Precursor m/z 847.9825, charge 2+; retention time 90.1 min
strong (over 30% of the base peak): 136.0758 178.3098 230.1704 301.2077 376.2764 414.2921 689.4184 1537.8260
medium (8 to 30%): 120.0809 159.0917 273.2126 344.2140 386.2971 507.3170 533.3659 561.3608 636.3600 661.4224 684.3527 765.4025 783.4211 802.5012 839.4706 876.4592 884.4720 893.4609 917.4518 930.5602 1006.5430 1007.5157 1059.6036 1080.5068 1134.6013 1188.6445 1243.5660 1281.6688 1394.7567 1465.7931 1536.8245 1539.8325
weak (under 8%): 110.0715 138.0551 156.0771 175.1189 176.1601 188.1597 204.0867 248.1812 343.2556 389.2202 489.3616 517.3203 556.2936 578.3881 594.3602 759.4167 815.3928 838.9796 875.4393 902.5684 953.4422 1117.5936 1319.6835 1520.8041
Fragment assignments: 376.2764: y1; 507.3170: y2; 636.3600: y3; 765.4025: y4; 893.4609: y5; 1006.5430: y6; 1134.6013: y7; 1281.6688: y8; 1394.7567: y9; 301.2077: b1; 414.2921: b2; 561.3608: b3; 689.4184: b4; 802.5012: b5; 930.5602: b6; 1059.6036: b7; 1188.6445: b8; 1319.6835: b9; 273.2126: a1; 386.2971: a2; 533.3659: a3; 661.4224: a4; 902.5684: a6; 838.9796: p-H2O^2; 839.4706: p-NH3^2; 389.2202: LFQ internal; 120.0809: F immonium; 230.1704: tag ion
Ranking:
1. (tmt)-ALFQLQEEMK(tmt) 99%
PTMs: a TMT 6/10/11-plex tag on the N-terminus and a TMT 6/10/11-plex tag on K10
Elemental formula: C71[13C]8H129N15[15N]2O21S
Calculated mass: 1693.9479 Da
Matched intensity: 63%
Bond coverage: 9 of 9
Cleavage: one end was not made by the enzyme
Order taken from the database: none

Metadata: Sample source (organism): Arabidopsis thaliana. The digesting enzyme was trypsin. Spectra were recorded on Orbitrap Fusion Lumos using HCD fragmentation.